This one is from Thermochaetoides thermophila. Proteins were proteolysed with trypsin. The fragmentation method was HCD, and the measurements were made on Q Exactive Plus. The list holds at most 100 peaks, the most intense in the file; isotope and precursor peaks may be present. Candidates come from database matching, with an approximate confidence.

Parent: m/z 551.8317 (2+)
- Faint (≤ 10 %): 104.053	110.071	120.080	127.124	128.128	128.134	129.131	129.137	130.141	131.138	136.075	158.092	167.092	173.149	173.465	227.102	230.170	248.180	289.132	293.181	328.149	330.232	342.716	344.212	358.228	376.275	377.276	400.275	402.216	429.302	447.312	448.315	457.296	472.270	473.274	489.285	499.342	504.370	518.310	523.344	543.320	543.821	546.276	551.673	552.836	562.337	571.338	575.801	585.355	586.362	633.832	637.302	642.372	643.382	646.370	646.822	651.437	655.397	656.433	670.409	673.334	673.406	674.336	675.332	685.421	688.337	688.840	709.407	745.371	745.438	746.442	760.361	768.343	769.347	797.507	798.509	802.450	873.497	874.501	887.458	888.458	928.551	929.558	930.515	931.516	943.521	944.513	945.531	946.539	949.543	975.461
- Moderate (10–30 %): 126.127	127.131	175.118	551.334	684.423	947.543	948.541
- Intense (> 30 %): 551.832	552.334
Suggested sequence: [TMT6plex]-QVQVLMR
Confidence: 99%
Other candidates: n/a
Modifications: a TMT 6/10/11-plex tag on the N-terminus
Molecular formula: C45[13C]4H88N13[15N]O12S
Calculated mass: 1101.6531 Da
Mass error: -3.9 ppm
Matched intensity: 67%
Cleavages seen: 6 of 6
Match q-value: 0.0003
Taxon: Chaetomium thermophilum
Measured neutral mass: 1101.649 Da
Residues whose order the peaks leave open: none
Marked peaks:
* 551.832 = precursor++
* 552.334 = precursor++ M+1
* 127.131 = reporter
* 126.127 = reporter
* 175.118 = y1+
* 684.423 = b4+
* 127.124 = reporter
* 230.170 = whole tag
* 797.507 = b5+
* 585.355 = b3+
* 128.134 = reporter
* 131.138 = reporter
* 130.141 = reporter
* 129.137 = reporter
* 128.128 = reporter
* 129.131 = reporter
* 745.438 = y6+
* 358.228 = b1+
* 798.509 = b5+ M+1
* 685.421 = b4+ M+1
* 457.296 = b2+
* 552.836 = precursor++ M+2
* 289.132 = y2-NH3+
* 928.551 = b6+
* 586.362 = b3+ M+1
* 543.320 = precursor-NH3++
* 330.232 = a1+
* 646.370 = y5+
* 104.053 = imm. M
* 158.092 = y1-NH3+
* 746.442 = y6+ M+1
* 543.821 = precursor-NH3++ M+1
* 402.216 = y3-NH3+
* 929.558 = b6+ M+1
* 518.310 = y4+
* 429.302 = a2+